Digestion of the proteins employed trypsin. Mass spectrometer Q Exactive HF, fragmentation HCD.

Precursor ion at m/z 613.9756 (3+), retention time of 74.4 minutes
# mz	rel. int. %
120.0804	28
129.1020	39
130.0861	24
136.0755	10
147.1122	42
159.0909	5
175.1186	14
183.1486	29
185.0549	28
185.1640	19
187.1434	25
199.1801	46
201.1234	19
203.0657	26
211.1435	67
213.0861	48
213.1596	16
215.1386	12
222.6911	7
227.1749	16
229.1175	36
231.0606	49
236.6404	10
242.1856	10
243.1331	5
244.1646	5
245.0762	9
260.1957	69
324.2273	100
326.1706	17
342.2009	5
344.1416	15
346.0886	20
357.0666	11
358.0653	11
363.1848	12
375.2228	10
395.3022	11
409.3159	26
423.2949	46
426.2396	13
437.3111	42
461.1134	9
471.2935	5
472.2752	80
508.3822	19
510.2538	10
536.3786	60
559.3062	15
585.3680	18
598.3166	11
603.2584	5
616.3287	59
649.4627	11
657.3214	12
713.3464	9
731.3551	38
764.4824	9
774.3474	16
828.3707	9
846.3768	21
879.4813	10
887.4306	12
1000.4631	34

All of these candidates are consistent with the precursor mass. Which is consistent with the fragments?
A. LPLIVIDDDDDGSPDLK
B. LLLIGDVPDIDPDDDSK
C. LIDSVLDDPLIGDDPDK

A = LPLIVIDDDDDGSPDLK. b and y ion matches: 15 for A, 2 for B and 3 for C.

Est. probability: 99%
Fragment matches: 129.10 is y(1)-H2O | 130.09 is y(1)-NH3 | 147.11 is y(1) | 183.15 is a(2) | 185.16 is int. IV-CO | 199.18 is int. LI-CO | 201.12 is int. ID-CO | 203.07 is int. DD-CO | 211.14 is b(2) | 213.09 is int. PD | 213.16 is int. IV | 227.17 is int. LI | 229.12 is int. ID | 231.06 is int. DD | 236.64 is y(4)²⁺ | 242.19 is y(2)-H2O | 260.20 is y(2) | 324.23 is b(3) | 326.17 is int. PDL | 344.14 is int. IDD | 346.09 is int. DDD | 375.22 is y(3) | 409.32 is a(4) | 423.29 is int. PLIV | 437.31 is b(4) | 461.11 is int. DDDD | 472.28 is y(4) | 508.38 is a(5) | 536.38 is b(5) | 559.31 is y(5) | 598.32 is y(6)-H2O | 616.33 is y(6) | 649.46 is b(6) | 713.35 is y(7)-H2O | 731.36 is y(7) | 764.48 is b(7) | 828.37 is y(8)-H2O | 846.38 is y(8)